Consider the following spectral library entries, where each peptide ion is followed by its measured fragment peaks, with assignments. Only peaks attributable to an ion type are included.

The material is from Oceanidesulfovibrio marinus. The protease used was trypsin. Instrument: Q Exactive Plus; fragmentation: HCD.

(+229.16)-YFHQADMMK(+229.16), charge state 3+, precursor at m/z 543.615
mz:101.071; rel:62; id:Q immonium / mz:110.072; rel:873; id:H immonium / mz:120.081; rel:146; id:F immonium / mz:136.076; rel:75; id:Y immonium / mz:230.170; rel:508; id:whole tag
mz:376.275; rel:999; id:y1 / mz:403.212; rel:67; id:b4²⁺ / mz:496.246; rel:55; id:b6²⁺ / mz:540.300; rel:46; id:b2 / mz:677.362; rel:60; id:b3
ID confidence: 95%